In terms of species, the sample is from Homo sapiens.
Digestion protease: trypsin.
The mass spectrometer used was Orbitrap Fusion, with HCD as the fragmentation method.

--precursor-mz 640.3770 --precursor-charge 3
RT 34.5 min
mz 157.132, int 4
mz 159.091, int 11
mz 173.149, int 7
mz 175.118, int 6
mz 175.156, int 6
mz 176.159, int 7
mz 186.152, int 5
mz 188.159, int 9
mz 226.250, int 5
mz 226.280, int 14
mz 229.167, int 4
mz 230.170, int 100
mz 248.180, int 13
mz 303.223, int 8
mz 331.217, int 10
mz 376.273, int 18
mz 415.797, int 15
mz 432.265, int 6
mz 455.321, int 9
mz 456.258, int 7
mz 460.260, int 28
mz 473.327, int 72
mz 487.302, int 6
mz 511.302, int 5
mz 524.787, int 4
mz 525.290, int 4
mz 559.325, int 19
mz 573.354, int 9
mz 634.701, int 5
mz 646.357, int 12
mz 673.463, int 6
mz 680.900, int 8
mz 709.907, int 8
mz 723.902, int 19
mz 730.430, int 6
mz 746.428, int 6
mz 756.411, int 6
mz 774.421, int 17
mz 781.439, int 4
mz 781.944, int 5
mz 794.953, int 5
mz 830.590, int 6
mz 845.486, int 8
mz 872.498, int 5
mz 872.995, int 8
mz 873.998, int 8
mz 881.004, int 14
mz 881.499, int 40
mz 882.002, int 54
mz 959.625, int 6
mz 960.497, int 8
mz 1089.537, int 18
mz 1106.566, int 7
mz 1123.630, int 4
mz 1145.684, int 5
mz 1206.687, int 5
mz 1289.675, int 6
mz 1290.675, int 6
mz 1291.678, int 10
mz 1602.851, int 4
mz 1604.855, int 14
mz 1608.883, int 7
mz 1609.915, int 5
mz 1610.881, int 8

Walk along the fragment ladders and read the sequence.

The 3+ precursor at m/z 640.3770 corresponds to a neutral mass of 1918.109 Da.

y series | from C-terminus | start H2O + H+ (19.018):
y1 376.273: +357.255 = K(+229.16)
y2 473.327: +97.054 = P
y3 830.590: +357.263 = K(+229.16)
y4 959.625: +129.035 = E
Whole peptide (MH+) minus the last y ion: 959.49 = a gap (residues unknown)

Beginning at a proton (1.007), read the b ions from the N-terminus:
b1 331.217: +330.210 = T with the terminal +229.16
b2 460.260: +129.043 = E
b3 559.325: +99.065 = V
b4 646.357: +87.032 = S
b5 774.421: +128.064 = Q
b6 960.497: +186.076 = W
b7 1089.537: +129.040 = E
Spacing between the final b ion and MH+ minus water: 811.57 = a gap (residues unknown)

For the matched peptide, (+229.16)-TEVSQWEK(+229.16)PK(+229.16), the calculated mass is 1918.113 Da.

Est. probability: 0.99
Fragment assignments:
230.170,whole tag
473.327,y2
460.260,b2
559.325,b3
723.902,b8++
1089.537,b7
376.273,y1
774.421,b5
415.797,y3++
646.357,b4
159.091,Imm-W
331.217,b1
573.354,y5++
960.497,b6
680.900,y7++
303.223,a1
830.590,y3
730.430,y8++
959.625,y4
432.265,a2
756.411,b5-H2O
487.302,internal EK(+229.16)
634.701,precursor-NH3+++
794.953,y9++